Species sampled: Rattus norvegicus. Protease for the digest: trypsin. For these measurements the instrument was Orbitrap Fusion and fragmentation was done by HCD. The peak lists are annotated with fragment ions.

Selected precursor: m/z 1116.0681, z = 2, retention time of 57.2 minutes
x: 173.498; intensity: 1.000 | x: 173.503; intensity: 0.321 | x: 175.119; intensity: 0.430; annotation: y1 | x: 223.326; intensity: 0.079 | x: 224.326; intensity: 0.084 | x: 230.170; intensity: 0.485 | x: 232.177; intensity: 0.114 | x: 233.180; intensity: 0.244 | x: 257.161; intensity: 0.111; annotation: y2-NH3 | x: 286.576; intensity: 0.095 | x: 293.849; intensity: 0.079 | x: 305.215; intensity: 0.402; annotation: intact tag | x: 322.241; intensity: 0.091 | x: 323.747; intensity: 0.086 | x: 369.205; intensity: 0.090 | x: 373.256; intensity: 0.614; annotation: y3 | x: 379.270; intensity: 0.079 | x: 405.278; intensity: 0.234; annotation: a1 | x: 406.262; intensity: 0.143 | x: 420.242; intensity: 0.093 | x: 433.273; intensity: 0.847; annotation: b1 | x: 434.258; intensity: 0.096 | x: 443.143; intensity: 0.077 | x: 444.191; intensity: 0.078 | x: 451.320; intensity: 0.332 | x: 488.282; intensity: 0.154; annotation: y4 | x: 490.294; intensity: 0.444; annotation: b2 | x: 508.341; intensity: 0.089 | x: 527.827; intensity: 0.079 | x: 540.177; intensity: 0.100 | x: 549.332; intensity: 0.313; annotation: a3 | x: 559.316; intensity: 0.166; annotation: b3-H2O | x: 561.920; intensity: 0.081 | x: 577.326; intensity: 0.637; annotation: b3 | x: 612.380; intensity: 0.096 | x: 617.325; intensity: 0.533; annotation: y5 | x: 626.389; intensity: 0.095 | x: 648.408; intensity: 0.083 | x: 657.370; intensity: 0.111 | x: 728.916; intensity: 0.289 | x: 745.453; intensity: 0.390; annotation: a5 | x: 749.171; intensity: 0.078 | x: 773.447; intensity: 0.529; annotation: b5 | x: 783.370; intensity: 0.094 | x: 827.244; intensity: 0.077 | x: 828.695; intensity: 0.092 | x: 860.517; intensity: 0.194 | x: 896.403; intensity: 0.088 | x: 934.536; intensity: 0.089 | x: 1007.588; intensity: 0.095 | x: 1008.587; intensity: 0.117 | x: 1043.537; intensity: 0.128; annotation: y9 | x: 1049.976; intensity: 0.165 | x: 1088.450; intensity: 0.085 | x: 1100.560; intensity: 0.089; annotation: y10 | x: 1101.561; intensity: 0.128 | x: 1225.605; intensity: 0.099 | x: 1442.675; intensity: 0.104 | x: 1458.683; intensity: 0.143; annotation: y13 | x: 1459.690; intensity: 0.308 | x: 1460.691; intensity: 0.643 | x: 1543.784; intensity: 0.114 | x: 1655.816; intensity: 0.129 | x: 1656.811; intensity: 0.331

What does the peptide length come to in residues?
18 residues in total.

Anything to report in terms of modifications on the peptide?
Yes, the peptide has a TMTpro tag on the N-terminus and carbamidomethylation on C8.

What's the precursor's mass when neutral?
The value is 2230.122 Da, the product of (m/z − 1.00728) and 2.

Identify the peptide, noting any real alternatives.
  (+304.21)-QGSPVPTC(+57.02)GPLTDEDVVR (99%)

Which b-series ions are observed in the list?
b1, b2, b3 and b5.

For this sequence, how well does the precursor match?
Since the calculated m/z is 1116.0685, the error works out to -0.4 ppm.

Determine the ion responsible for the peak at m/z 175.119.
It is y1 at m/z 175.119: the last residue (R), charge 1+.

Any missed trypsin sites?
There are none.